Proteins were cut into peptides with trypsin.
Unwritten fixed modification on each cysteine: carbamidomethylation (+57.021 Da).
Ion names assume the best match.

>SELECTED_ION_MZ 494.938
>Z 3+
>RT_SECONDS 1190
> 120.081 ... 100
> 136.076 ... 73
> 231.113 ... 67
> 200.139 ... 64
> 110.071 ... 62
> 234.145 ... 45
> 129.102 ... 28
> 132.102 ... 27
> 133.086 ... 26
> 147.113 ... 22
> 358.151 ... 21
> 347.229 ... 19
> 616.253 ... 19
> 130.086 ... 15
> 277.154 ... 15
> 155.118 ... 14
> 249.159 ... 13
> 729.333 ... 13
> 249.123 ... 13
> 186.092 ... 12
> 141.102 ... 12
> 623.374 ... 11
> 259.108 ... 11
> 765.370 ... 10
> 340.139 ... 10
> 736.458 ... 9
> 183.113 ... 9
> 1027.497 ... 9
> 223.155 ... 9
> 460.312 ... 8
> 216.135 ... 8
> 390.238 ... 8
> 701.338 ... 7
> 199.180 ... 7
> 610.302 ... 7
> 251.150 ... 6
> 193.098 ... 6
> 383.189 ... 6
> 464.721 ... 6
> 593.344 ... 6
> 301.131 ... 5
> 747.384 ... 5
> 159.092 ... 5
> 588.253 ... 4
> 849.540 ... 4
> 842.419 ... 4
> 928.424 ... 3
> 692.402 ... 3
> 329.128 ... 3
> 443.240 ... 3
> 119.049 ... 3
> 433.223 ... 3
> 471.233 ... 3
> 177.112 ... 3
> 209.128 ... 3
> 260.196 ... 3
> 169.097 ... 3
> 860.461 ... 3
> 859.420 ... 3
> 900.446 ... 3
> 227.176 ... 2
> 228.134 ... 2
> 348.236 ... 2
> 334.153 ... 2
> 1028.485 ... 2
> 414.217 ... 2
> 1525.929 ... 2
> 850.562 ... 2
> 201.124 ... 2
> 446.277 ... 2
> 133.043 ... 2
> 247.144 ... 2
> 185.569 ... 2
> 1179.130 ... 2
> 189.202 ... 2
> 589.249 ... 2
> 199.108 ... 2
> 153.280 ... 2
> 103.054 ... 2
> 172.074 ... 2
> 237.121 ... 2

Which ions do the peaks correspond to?
147.113 → y1 +K
234.145 → y2 +S
347.229 → y3 +I
460.312 → y4 +L
623.374 → y5 +Y
736.458 → y6 +I
849.540 → y7 +I
129.102 → y1-H2O
130.086 → y1-NH3
216.135 → y2-H2O
259.108 → b2-H2O
616.253 → b5-H2O
729.333 → b6-H2O
842.419 → b7-H2O
249.123 → a2
183.113 → internal-IS-H2O
199.180 → internal-II-CO
201.124 → internal-IS
223.155 → internal-HI-CO
227.176 → internal-II
249.159 → internal-IY-CO
251.150 → internal-HI
277.154 → internal-IY
301.131 → internal-YH
358.151 → internal-GYH
390.238 → internal-IIY
414.217 → internal-YHI
471.233 → internal-GYHI
110.071 → Imm-H
120.081 → Imm-F
136.076 → Imm-Y
348.236 → y3 isotope

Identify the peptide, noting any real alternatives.
EFGYHIIYLISK
Certainty: 0.99